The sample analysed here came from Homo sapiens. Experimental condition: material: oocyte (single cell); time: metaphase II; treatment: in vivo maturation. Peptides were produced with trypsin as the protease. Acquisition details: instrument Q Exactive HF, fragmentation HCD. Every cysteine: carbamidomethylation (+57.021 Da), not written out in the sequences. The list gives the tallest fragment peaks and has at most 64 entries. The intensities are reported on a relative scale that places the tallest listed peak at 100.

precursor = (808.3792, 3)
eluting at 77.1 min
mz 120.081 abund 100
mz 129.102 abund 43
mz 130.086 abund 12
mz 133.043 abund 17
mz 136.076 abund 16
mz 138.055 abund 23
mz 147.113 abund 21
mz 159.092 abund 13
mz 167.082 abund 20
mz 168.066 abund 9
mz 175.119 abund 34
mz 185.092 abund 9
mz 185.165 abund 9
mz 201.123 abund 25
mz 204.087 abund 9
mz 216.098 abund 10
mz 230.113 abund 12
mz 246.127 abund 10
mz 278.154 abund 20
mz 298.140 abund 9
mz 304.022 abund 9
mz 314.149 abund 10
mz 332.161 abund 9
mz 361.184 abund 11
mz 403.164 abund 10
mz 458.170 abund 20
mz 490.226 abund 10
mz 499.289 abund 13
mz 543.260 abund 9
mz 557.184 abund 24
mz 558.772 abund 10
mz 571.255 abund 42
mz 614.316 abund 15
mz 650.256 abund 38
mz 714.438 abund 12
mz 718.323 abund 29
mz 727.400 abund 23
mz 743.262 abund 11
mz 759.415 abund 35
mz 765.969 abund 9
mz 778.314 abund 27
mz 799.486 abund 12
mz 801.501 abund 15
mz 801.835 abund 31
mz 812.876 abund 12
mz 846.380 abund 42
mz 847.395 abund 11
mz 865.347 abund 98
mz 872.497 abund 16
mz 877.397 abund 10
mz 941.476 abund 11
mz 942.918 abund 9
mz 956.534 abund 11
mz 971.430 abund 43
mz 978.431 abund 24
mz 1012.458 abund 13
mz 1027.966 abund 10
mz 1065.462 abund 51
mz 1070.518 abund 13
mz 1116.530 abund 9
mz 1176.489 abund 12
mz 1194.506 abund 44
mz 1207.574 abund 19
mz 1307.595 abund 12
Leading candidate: DLKQEITQCLESLSQCEADR
Confidence in the match: confident
Modified residues: only the fixed ones; Chemical formula: C97H163N29O39S2; Explained intensity: 37%; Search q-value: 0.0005; Protein match: NACHT, LRR and PYD domains-containing protein 9 (NLRP9, Q7RTR0); Taxon: Homo sapiens; Neutral mass: 2422.116 Da
Assignments: 175.12 y1+, 361.18 y3+, 490.23 y4+, 650.26 y5+, 778.31 y6+, 865.35 y7+, 978.43 y8+, 1065.46 y9+, 1194.51 y10+, 1307.60 y11+, 614.32 b5+, 727.40 b6+, 1116.53 b9+, 558.77 b9++, 1176.49 y10-H2O+, 201.12 a2+, 403.16 CLE internal, 499.29 LKQE internal, 133.04 immonium C(cam)